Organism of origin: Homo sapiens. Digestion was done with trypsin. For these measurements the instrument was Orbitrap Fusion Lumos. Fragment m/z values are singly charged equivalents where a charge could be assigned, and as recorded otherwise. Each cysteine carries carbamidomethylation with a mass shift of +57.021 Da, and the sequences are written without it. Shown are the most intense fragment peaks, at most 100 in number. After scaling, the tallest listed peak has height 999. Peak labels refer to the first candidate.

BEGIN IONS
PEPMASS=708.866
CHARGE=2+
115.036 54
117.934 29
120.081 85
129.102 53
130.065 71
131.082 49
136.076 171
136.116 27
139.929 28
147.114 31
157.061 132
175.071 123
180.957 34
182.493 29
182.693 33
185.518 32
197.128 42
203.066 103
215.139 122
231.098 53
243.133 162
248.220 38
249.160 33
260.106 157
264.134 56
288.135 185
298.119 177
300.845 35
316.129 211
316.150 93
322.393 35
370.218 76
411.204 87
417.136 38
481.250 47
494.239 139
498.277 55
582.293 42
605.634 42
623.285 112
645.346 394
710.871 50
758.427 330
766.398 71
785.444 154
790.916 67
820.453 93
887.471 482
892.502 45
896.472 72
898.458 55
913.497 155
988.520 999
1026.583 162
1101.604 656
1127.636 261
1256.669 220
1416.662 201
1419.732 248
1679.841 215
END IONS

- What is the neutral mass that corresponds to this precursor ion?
  Using (m/z − 1.00728) × 2, the mass is 1415.717 Da.

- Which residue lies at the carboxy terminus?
  K, lysine.

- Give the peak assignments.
  370.218 (y3 +QSK[Label:13C(6)15N(2)]), 498.277 (y4 +Q), 645.346 (y5 +F), 758.427 (y6 +L), 887.471 (y7 +E), 988.520 (y8 +T), 1101.604 (y9 +L), 316.129 (b2 +EW), 481.250 (y4-NH3), 298.119 (b2-H2O), 411.204 (b3-H2O), 288.135 (a2), 197.128 (int(LT-H2O)), 215.139 (int(LT)), 231.098 (int(TE)), 243.133 (int(EL)), 120.081 (immonium F)

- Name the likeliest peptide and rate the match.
  EWLTELFQQSK[Label:13C(6)15N(2)], very high